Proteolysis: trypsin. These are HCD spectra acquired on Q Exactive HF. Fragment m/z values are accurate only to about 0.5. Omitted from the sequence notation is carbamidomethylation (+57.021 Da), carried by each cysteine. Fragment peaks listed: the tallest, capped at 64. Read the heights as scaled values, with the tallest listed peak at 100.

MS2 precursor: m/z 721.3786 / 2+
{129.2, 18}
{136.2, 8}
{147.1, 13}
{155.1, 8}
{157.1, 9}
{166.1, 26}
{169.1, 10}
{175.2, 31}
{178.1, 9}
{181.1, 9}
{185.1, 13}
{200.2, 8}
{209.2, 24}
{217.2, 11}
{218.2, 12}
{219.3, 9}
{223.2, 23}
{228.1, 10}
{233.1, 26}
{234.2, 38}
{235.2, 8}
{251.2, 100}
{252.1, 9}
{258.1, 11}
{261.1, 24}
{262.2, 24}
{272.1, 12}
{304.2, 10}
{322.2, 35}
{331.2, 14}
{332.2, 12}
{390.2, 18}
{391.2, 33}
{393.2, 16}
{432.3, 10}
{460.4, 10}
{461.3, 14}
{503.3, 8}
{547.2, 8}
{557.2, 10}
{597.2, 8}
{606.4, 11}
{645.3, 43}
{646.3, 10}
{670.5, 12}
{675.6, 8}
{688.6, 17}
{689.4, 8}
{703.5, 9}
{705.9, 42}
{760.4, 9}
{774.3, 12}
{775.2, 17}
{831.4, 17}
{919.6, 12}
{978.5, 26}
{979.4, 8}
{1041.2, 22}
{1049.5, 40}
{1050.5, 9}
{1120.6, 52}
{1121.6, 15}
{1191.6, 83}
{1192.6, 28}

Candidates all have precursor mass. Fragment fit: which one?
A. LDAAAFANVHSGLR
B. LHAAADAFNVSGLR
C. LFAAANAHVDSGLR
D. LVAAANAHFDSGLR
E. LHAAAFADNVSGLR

Answer E: LHAAAFADNVSGLR. For the b and y ions, the match counts are 3 for A, 10 for B, 6 for C, 4 for D and 12 for E.

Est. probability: 0.99
Explained peaks:
- 157.1: y1-H2O
- 175.2: y1
- 223.2: a2
- 233.1: b2-H2O
- 251.2: b2
- 304.2: b3-H2O
- 322.2: b3
- 393.2: b4
- 432.3: y4
- 645.3: y6
- 646.3: y6 M+1
- 760.4: y7
- 831.4: y8
- 978.5: y9
- 979.4: y9 M+1
- 1049.5: y10
- 1050.5: y10 M+1
- 1120.6: y11
- 1121.6: y11 M+1
- 1191.6: y12
- 1192.6: y12 M+1